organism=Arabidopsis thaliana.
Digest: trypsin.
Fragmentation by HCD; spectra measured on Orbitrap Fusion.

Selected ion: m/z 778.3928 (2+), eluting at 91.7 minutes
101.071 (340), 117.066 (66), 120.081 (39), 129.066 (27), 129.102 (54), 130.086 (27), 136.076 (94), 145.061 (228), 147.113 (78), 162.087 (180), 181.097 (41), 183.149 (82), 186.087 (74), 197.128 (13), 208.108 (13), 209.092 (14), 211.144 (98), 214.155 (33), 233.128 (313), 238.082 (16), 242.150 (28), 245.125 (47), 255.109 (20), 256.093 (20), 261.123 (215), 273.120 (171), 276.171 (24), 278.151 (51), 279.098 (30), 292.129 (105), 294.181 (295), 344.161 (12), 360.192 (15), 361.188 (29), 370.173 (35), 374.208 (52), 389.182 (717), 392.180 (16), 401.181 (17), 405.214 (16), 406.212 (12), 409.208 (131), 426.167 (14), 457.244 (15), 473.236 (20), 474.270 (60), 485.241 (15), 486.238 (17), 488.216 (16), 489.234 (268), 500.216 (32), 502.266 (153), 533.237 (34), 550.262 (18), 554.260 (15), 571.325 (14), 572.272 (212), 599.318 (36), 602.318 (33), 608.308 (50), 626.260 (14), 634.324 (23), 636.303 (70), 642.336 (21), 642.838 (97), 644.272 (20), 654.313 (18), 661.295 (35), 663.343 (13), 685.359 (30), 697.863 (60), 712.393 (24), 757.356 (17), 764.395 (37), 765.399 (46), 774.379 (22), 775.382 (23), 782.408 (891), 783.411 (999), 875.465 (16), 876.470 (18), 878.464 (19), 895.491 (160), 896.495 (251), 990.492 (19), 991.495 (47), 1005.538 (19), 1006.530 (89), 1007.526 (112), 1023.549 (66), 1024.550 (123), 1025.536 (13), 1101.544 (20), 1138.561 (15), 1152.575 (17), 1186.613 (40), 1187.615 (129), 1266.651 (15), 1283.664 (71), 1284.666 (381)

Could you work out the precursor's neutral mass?
Multiplying (m/z − 1.00728) by 2 gives a neutral mass of 1554.771 Da.

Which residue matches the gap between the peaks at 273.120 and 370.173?
gap=97.053; residue=proline (P); residue mass=97.053

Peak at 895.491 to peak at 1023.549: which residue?
Gap: 128.058 | Match: glutamine (Q) | Residue mass: 128.059

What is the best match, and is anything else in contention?
1. SGQPYQIPIYDFK - 0.99

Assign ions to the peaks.
101.071 = Q immonium, 117.066 = a(2), 120.081 = F immonium, 129.102 = y(1)-H2O, 130.086 = y(1)-NH3, 136.076 = Y immonium, 145.061 = b(2), 147.113 = y(1), 245.125 = a(3), 255.109 = b(3)-H2O, 256.093 = b(3)-NH3, 273.120 = b(3), 276.171 = y(2)-H2O, 294.181 = y(2), 370.173 = b(4), 374.208 = internal PIY, 389.182 = internal QPY, 392.180 = y(3)-NH3, 405.214 = internal YQI, 409.208 = y(3), 426.167 = internal YDF, 489.234 = internal PIYD, 502.266 = internal PYQI, 533.237 = b(5), 554.260 = y(4)-H2O, 572.272 = y(4), 599.318 = internal PYQIP, 636.303 = internal PIYDF, 642.336 = y(10)(2+), 644.272 = b(6)-NH3, 661.295 = b(6), 685.359 = y(5), 757.356 = b(7)-NH3, 764.395 = y(6)-H2O, 774.379 = b(7), 782.408 = y(6), 878.464 = y(7)-NH3, 895.491 = y(7), 1005.538 = y(8)-H2O, 1006.530 = y(8)-NH3, 1007.526 = y(8)-NH3 isotope, 1023.549 = y(8), 1186.613 = y(9), 1266.651 = y(10)-NH3, 1283.664 = y(10)

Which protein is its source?
Uridine/cytidine kinase UKL1, chloroplastic (UKL2, Q9LK34), residues 136 to 148.

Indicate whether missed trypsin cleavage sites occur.
None.

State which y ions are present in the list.
y1, y2, y3, y4, y5, y6, y7, y8, y9 and y10.

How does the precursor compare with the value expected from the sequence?
Theoretical m/z 778.3932; mass error -0.5 ppm.